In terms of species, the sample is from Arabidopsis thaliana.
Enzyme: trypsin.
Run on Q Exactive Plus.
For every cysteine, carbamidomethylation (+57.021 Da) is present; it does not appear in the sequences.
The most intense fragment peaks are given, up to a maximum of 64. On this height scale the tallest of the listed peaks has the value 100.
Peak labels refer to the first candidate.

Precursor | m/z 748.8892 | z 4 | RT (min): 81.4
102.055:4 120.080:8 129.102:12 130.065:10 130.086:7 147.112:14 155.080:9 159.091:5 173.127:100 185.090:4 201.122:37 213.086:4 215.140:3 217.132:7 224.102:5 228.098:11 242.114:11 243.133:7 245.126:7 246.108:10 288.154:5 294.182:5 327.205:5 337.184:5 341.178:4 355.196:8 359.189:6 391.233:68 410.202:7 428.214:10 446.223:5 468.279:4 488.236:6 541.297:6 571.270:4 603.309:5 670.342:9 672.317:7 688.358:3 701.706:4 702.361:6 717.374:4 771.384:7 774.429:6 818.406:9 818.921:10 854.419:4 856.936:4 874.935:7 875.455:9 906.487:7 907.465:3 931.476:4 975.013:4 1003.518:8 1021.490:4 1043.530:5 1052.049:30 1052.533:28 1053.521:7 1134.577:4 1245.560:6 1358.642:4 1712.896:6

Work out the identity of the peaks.
147.112: y1 +K, 294.182: y2 +F, 391.233: y3 +P, 603.309: y5 +PD, 906.487: y7 +RF, 1021.490: y8 +D, 341.178: y8³⁺, 1134.577: y9 +L, 717.374: y11²⁺ +LW, 818.406: y13²⁺ +SD, 975.013: y16²⁺ +SLL, 1003.518: y17²⁺ +G, 1052.049: y18²⁺ +P, 701.706: y18³⁺, 931.476: y25³⁺, 201.122: b2 +SL, 288.154: b3 +S, 446.223: b5 +SA, 688.358: b7 +LE, 129.102: y1-H2O, 130.086: y1-NH3, 1043.530: y18-NH3²⁺, 428.214: b5-H2O, 541.297: b6-H2O, 670.342: b7-H2O, 771.384: b8-H2O, 173.127: a2, 155.080: int PG, 185.090: int PD-CO, 213.086: int PD, 215.140: int LE-CO, 217.132: int FP-CO, 224.102: int PGS-H2O, 228.098: int SSA-H2O, 242.114: int PGS, 243.133: int LE, 245.126: int FP, 246.108: int SSA, 355.196: int PGSL, 359.189: int LSSA, 468.279: int PGSLL, 102.055: imm E, 120.080: imm F, 159.091: imm W

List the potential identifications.
SLSSALETTPGSLLSDLWLDRFPDPFK
Estimated probability: 0.98

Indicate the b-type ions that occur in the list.
b2, b3, b5 and b7.

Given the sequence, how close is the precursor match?
With a calculated m/z of 748.8880, the error comes to +1.6 ppm.

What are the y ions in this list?
y1, y2, y3, y5, y7, y8, y9, y11, y13, y16, y17, y18 and y25.